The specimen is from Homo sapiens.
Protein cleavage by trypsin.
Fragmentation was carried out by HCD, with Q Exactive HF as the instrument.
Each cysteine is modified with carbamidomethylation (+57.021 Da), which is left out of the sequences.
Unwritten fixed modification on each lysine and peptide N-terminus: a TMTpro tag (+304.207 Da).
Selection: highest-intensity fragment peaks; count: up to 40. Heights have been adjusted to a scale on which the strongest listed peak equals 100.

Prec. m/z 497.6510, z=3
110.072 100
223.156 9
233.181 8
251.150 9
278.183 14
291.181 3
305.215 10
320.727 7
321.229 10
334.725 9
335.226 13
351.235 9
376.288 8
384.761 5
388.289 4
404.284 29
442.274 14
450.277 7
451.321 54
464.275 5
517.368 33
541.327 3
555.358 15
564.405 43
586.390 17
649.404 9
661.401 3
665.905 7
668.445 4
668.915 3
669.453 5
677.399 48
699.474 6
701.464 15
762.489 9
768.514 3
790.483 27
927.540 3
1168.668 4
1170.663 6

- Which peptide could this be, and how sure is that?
    VLCLHLK (secure)

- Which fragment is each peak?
  110.072 = immonium H, 451.321 = y1, 677.399 = b3, 564.405 = y2, 517.368 = b2, 404.284 = b1, 790.483 = b4, 701.464 = y3, 305.215 = tag ion, 223.156 = LH-CO internal, 649.404 = a3, 351.235 = y3^2, 251.150 = LH internal, 762.489 = a4, 376.288 = a1, 464.275 = b5^2, 927.540 = b5